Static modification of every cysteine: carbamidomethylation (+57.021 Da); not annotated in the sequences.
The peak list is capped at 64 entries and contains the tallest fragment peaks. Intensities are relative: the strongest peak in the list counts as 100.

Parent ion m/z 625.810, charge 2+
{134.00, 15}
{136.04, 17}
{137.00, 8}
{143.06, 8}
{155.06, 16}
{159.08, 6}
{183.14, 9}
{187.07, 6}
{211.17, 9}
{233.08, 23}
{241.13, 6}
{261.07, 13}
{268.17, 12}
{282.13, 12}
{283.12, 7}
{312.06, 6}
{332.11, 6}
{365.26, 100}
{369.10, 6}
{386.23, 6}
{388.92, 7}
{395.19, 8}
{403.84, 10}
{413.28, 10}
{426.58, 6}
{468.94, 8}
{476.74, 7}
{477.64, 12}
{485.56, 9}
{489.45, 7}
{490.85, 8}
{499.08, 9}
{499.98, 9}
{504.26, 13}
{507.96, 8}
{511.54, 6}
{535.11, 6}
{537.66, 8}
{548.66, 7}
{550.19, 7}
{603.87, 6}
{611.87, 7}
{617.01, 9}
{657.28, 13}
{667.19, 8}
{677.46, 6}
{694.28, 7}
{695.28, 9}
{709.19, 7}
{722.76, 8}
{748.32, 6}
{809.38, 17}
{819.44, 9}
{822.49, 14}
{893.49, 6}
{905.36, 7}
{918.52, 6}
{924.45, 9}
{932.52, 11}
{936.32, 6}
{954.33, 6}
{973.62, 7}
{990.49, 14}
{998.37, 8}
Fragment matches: 136.04 = imm Y; 155.06 = y(1); 233.08 = a(2); 261.07 = b(2); 617.01 = prec-18^2+; 677.46 = b(6); 990.49 = y(8)
Peptide candidates:
- FLSAEEYQQK[Label:13C(6)15N(2)], probability 75%
- something else, probability 25%

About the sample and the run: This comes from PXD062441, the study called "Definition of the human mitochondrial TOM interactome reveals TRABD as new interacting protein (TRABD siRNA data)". Sampled organism(s): Homo sapiens. The peptides come from proteins digested with trypsin. Fragment spectra were generated by HCD and measured on Orbitrap Ascend. Expect fragment mass errors of up to 0.5 m/z.